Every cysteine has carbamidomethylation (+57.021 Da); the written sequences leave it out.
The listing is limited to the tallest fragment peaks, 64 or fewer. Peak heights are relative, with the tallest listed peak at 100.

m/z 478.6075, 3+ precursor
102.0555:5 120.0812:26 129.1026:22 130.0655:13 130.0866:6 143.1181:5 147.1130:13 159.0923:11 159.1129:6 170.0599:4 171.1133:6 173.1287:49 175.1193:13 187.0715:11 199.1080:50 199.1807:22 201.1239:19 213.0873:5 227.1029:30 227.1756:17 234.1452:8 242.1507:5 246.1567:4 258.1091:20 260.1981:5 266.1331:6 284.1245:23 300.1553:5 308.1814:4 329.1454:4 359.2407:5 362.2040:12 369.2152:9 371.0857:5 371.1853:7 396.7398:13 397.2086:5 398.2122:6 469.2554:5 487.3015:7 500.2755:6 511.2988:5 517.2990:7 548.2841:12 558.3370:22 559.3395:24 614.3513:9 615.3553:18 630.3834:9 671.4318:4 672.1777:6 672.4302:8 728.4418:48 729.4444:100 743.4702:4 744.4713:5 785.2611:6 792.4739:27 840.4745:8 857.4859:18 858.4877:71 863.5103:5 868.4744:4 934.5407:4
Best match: SLLGEAAPALHLNK (confidence 90%)
Modified residues: none
Monoisotopic mass: 1432.8038 Da
Precursor error: -2.2 ppm
Share of listed intensity explained: 19%
Backbone bonds with an ion: 6 of 13
Assigned peaks:
173.1287 → a2
792.4739 → y7
129.1026 → y1-H2O
201.1239 → b2
396.7398 → y7 2+
147.1130 → y1
130.0866 → y1-NH3
500.2755 → b5
511.2988 → y4
863.5103 → y8
102.0555 → Imm-E
934.5407 → y9

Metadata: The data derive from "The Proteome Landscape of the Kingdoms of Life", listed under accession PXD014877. Experimental condition: organism: Gallus gallus; fraction: high-pH fraction 7. Enzyme used for proteolysis: trypsin. Acquisition: HCD on Q Exactive.